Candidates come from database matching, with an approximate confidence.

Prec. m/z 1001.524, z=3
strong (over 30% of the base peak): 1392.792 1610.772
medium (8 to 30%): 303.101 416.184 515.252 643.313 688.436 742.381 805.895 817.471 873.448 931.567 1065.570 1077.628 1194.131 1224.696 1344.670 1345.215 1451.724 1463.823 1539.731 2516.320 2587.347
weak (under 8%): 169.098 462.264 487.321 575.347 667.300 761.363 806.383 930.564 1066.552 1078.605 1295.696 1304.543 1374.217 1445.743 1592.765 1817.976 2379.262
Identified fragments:
* 462.264 = y4
* 575.347 = y5
* 688.436 = y6
* 817.471 = y7
* 930.564 = y8
* 1077.628 = y9
* 1224.696 = y10
* 1392.792 = y12
* 1463.823 = y13
* 1065.570 = y19^2
* 1194.131 = y21^2
* 2516.320 = y22
* 2587.347 = y23
* 873.448 = b9
* 1539.731 = b15
* 1610.772 = b16
* 805.895 = b16^2
* 761.363 = b15-18^2
* 1592.765 = b16-18
* 169.098 = internal-AP
* 667.300 = internal-PPENTQ
* 931.567 = y8 isotope
Suggested sequence: LGSGTAETRPPENTQAPAFFLELLSLSR
Assignment confidence: very likely
Molecular formula: C133H212N36O43; Monoisotopic mass: 3001.5509 Da; Explained intensity: 68%; Protein match: Serine/threonine-protein kinase/endoribonuclease IRE2 (ERN2, Q76MJ5); Location: 380-407; Species: Homo sapiens; Order taken from the database: L1-T5, T8-R9, P10-Q15, P17-A18, S25-R28

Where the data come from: Sample from Homo sapiens. Sample details: strain: LS174T; material: colon epithelial cell line. The sample was digested using trypsin. MS instrument: Q Exactive. The software merged each recognised isotope cluster into one peak at charge 1.